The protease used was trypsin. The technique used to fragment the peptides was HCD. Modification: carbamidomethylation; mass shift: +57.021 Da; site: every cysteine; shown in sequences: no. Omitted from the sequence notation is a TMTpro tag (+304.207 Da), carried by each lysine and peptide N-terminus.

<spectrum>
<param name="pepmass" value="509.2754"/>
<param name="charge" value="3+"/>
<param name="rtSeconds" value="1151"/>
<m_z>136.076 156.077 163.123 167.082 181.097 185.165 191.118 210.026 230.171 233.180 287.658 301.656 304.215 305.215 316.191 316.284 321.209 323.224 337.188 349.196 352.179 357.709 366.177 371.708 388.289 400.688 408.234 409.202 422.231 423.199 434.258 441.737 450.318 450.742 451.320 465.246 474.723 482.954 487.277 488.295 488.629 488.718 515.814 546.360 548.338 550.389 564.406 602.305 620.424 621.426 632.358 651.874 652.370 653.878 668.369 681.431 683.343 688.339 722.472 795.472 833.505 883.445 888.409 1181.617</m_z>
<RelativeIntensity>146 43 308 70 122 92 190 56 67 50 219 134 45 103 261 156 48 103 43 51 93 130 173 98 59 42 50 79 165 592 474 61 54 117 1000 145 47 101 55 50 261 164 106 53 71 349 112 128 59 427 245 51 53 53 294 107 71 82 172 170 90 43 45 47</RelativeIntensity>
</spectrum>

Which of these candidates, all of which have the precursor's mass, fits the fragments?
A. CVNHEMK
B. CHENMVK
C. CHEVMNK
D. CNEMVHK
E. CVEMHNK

Best fit: B
Matched fragment ions of the b and y series: 2 for A, 10 for B, 6 for C, 2 for D and 2 for E.

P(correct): 0.99
Assignments:
| m/z | ion |
|---|---|
| 301.656 | b2++ |
| 305.215 | cleaved tag |
| 366.177 | b3++ |
| 423.199 | b4++ |
| 451.320 | y1 |
| 465.246 | b1 |
| 488.718 | b5++ |
| 550.389 | y2 |
| 602.305 | b2 |
| 681.431 | y3 |
| 795.472 | y4 |